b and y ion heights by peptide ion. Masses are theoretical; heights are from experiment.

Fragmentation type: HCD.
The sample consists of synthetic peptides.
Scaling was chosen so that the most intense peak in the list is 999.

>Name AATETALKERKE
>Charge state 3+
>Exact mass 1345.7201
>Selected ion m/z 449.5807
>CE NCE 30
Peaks
* 143.08; 170 <b2>
* 148.06; 60 <y1>
* 276.16; 20 <y2>
* 345.20; 10 <y5(2+)>
* 401.74; 30 <y6(2+)>
* 432.26; 40 <y3>
* 437.26; 50 <y7(2+)>
* 487.79; 300 <y8(2+)>
* 552.31; 280 <y9(2+)>
* 561.30; 90 <y4>
* 602.83; 999 <y10(2+)>
* 638.35; 350 <y11(2+)>
* 689.39; 110 <y5>
* 802.48; 80 <y6>
* 873.52; 50 <y7>
* 974.56; 60 <y8>

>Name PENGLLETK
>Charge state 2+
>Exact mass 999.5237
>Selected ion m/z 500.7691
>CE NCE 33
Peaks
* 147.11; 999 <y1>
* 227.10; 450 <b2>
* 248.16; 410 <y2>
* 341.15; 170 <b3>
* 377.20; 80 <y3>
* 490.29; 170 <y4>
* 511.25; 110 <b5>
* 660.39; 190 <y6>
* 753.38; 70 <b7>
* 774.44; 589 <y7>
* 903.48; 589 <y8>

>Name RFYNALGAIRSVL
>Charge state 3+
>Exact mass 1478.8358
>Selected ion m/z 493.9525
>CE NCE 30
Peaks
* 132.10; 70 <y1>
* 291.15; 50 <b4(2+)>
* 304.18; 20 <b2>
* 326.66; 40 <b5(2+)>
* 383.21; 10 <b6(2+)>
* 411.72; 10 <b7(2+)>
* 467.24; 80 <b3>
* 474.30; 70 <y4>
* 581.28; 370 <b4>
* 581.83; 30 <b10(2+)>
* 587.39; 150 <y5>
* 625.34; 120 <b11(2+)>
* 652.32; 759 <b5>
* 658.42; 100 <y6>
* 674.88; 50 <b12(2+)>
* 715.45; 999 <y7>
* 765.40; 50 <b6>
* 822.43; 60 <b7>
* 828.53; 70 <y8>
* 893.46; 20 <b8>

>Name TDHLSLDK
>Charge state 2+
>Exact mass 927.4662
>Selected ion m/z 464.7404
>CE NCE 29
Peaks
* 147.11; 629 <y1>
* 217.08; 50 <b2>
* 262.14; 230 <y2>
* 354.14; 420 <b3>
* 356.70; 999 <y6(2+)>
* 375.22; 40 <y3>
* 414.22; 260 <y7(2+)>
* 462.26; 320 <y4>
* 467.22; 140 <b4>
* 554.26; 90 <b5>
* 575.34; 340 <y5>
* 712.40; 260 <y6>
* 782.37; 110 <b7>

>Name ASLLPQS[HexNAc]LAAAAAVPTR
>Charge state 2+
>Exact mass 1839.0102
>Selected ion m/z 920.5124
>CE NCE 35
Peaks
* 159.08; 70 <b2>
* 175.12; 140 <y1>
* 272.16; 799 <b3>
* 373.22; 979 <y3>
* 385.24; 120 <b4>
* 414.24; 10 <y9(2+)>
* 472.29; 230 <y4>
* 543.32; 270 <y5>
* 610.36; 40 <b6>
* 614.36; 400 <y6>
* 685.40; 569 <y7>
* 756.44; 759 <y8>
* 827.47; 999 <y9>
* 940.56; 450 <y10>
* 1230.67; 60 <y11>
* 1455.78; 559 <y13>

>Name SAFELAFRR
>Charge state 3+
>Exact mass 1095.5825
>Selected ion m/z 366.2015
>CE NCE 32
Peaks
* 159.08; 250 <b2>
* 175.12; 509 <y1>
* 239.65; 20 <y3(2+)>
* 275.17; 70 <y4(2+)>
* 331.22; 30 <y2>
* 331.71; 529 <y5(2+)>
* 396.23; 480 <y6(2+)>
* 469.76; 999 <y7(2+)>
* 478.29; 50 <y3>
* 505.28; 240 <y8(2+)>
* 549.33; 120 <y4>
* 662.41; 90 <y5>
* 791.45; 60 <y6>

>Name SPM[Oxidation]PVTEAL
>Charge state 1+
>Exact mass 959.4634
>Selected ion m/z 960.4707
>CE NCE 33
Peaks
* 132.10; 20 <y1>
* 185.09; 150 <b2>
* 203.14; 170 <y2>
* 332.13; 470 <b3>
* 429.18; 280 <b4>
* 433.23; 180 <y4>
* 528.25; 589 <b5>
* 629.35; 999 <y6>
* 758.34; 140 <b7>
* 776.39; 50 <y7>
* 829.38; 140 <b8>

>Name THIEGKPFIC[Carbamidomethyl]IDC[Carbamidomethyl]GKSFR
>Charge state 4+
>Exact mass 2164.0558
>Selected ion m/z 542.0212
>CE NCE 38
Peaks
* 175.12; 220 <y1>
* 239.11; 999 <b2>
* 269.16; 30 <y4(2+)>
* 297.67; 20 <y5(2+)>
* 322.19; 80 <y2>
* 352.20; 290 <b3>
* 377.69; 290 <y6(2+)>
* 382.21; 30 <b7(2+)>
* 409.22; 470 <y3>
* 435.20; 80 <y7(2+)>
* 455.74; 60 <b8(2+)>
* 481.24; 80 <b4>
* 491.74; 60 <y8(2+)>
* 500.58; 80 <y12(3+)>
* 512.28; 40 <b9(2+)>
* 537.31; 130 <y4>
* 538.26; 50 <b5>
* 571.76; 410 <y9(2+)>
* 592.30; 40 <b10(2+)>
* 594.34; 310 <y5>
* 605.30; 50 <y15(3+)>
* 628.30; 220 <y10(2+)>
* 666.36; 50 <b6>
* 701.83; 140 <y11(2+)>
* 750.36; 320 <y12(2+)>
* 754.37; 440 <y6>
* 814.41; 40 <y13(2+)>
* 842.92; 20 <y14(2+)>
* 869.39; 599 <y7>
* 982.48; 280 <y8>
* 1142.51; 420 <y9>
* 1255.59; 120 <y10>
* 1402.66; 40 <y11>
* 1499.71; 40 <y12>

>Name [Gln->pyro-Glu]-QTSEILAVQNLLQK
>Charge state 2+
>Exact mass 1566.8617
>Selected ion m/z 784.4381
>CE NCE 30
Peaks
* 147.11; 140 <y1>
* 275.17; 140 <y2>
* 300.12; 50 <b3>
* 388.26; 180 <y3>
* 429.16; 939 <b4>
* 501.34; 70 <y4>
* 513.82; 20 <y9(2+)>
* 542.25; 969 <b5>
* 570.36; 20 <y10(2+)>
* 615.38; 230 <y5>
* 655.33; 490 <b6>
* 726.37; 360 <b7>
* 743.44; 519 <y6>
* 825.44; 90 <b8>
* 842.51; 639 <y7>
* 913.55; 999 <y8>
* 1026.63; 799 <y9>
* 1067.54; 20 <b10>
* 1139.71; 110 <y10>
* 1180.62; 80 <b11>

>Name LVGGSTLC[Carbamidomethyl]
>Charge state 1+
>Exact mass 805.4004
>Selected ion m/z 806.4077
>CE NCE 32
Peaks
* 179.05; 999 <y1>
* 213.16; 250 <b2>
* 270.18; 90 <b3>
* 292.13; 859 <y2>
* 327.20; 210 <b4>
* 393.18; 200 <y3>
* 414.23; 100 <b5>
* 480.21; 90 <y4>
* 515.28; 250 <b6>
* 537.23; 40 <y5>
* 594.26; 190 <y6>
* 628.37; 110 <b7>
* 693.32; 40 <y7>

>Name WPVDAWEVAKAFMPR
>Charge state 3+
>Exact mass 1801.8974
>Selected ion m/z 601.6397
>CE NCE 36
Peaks
* 175.12; 180 <y1>
* 272.17; 280 <y2>
* 375.21; 70 <y6(2+)>
* 403.21; 100 <y3>
* 460.26; 70 <y8(2+)>
* 524.78; 80 <y9(2+)>
* 550.28; 490 <y4>
* 569.27; 50 <b5>
* 617.82; 220 <y10(2+)>
* 621.32; 999 <y5>
* 653.34; 100 <y11(2+)>
* 710.86; 579 <y12(2+)>
* 749.41; 589 <y6>
* 760.39; 210 <y13(2+)>
* 808.92; 260 <y14(2+)>
* 820.45; 989 <y7>
* 919.52; 639 <y8>
* 1048.56; 639 <y9>
* 1234.64; 210 <y10>

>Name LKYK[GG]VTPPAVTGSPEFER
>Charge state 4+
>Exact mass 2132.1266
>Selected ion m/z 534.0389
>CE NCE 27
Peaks
* 175.12; 50 <y1>
* 226.12; 20 <y3(2+)>
* 242.19; 80 <b2>
* 283.17; 10 <b6(3+)>
* 304.16; 40 <y2>
* 324.20; 30 <b4(2+)>
* 339.17; 999 <y5(2+)>
* 373.73; 40 <b5(2+)>
* 382.68; 70 <y6(2+)>
* 405.25; 20 <b3>
* 424.26; 160 <b6(2+)>
* 438.26; 10 <b11(3+)>
* 451.23; 290 <y3>
* 461.72; 20 <y8(2+)>
* 472.78; 80 <b7(2+)>
* 521.31; 30 <b8(2+)>
* 556.83; 300 <b9(2+)>
* 580.27; 230 <y4>
* 595.30; 140 <y11(2+)>
* 606.36; 200 <b10(2+)>
* 643.82; 460 <y12(2+)>
* 647.39; 60 <b4>
* 656.88; 60 <b11(2+)>
* 677.33; 749 <y5>
* 685.40; 140 <b12(2+)>
* 728.91; 100 <b13(2+)>
* 746.46; 100 <b5>
* 764.36; 90 <y6>
* 821.38; 200 <y7>
* 847.50; 190 <b6>
* 922.43; 140 <y8>
* 1021.49; 20 <y9>
* 1092.53; 20 <y10>
* 1112.65; 40 <b9>
* 1189.58; 20 <y11>
* 1211.71; 10 <b10>